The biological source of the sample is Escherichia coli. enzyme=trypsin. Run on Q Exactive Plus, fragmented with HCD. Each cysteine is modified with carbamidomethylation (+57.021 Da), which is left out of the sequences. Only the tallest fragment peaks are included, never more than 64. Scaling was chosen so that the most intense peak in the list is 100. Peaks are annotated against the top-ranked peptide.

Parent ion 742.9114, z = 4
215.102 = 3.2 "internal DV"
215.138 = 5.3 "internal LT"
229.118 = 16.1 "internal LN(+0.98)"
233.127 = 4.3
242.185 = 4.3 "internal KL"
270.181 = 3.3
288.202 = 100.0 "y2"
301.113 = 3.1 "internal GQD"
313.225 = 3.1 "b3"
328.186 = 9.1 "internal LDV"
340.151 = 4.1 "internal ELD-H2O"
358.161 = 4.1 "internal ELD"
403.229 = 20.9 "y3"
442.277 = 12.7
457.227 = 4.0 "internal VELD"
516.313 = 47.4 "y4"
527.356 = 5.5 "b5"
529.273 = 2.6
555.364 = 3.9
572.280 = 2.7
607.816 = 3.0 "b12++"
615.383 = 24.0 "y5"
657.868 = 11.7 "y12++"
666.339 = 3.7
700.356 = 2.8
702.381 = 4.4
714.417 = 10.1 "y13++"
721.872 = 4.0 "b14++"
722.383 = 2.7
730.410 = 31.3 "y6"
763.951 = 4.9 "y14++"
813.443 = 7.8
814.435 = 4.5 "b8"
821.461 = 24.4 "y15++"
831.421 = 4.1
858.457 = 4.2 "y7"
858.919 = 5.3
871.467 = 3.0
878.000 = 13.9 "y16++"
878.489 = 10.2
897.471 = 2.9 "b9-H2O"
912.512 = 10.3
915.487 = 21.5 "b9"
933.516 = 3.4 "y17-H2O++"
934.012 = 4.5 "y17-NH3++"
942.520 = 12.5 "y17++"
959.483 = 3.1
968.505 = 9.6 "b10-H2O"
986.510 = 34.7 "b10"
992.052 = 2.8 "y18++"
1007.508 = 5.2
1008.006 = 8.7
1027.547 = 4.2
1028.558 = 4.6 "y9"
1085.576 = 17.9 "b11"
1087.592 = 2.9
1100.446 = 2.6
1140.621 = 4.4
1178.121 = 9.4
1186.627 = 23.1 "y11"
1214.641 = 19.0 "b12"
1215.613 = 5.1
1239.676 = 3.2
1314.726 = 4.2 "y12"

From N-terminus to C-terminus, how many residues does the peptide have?
Its length is 28 residues.

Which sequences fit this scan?
1. AKLTLN(+0.98)GDTAVELDVLKGTLGQDVIDIR | 0.85